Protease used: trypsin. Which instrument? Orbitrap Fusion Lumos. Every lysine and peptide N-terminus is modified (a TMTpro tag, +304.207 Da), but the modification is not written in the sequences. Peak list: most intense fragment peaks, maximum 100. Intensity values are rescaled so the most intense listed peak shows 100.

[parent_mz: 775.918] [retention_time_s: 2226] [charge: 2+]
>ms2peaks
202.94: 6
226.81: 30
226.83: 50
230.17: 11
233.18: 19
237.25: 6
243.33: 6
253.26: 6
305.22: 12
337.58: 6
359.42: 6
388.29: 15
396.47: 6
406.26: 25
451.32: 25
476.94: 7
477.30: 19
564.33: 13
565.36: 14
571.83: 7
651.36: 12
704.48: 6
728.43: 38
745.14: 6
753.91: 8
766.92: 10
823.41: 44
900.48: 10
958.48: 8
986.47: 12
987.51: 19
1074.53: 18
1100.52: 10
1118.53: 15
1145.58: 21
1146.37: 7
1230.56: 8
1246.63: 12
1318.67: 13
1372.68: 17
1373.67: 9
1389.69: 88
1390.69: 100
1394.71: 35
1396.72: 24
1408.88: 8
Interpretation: TASSGDYNK (high)
PTMs: only the fixed ones | Molecular formula: C54[13C]14H109N13[15N]4O23 | Monoisotopic mass: 1549.8233 Da | Matched intensity: 37% | Bonds covered: 7 of 8 | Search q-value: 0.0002 | Observed mass: 1549.821 Da | Residues whose order the peaks leave open: G5-D6
Matched peaks:
823.41	b6
728.43	y3
451.32	y1
406.26	b1
1145.58	y8
477.30	b2
987.51	y6
1074.53	y7
565.36	y2
564.33	b3
651.36	b4
305.22	cleaved tag
986.47	b7
900.48	y5
1100.52	b8
766.92	precursor-H2O 2+
958.48	a7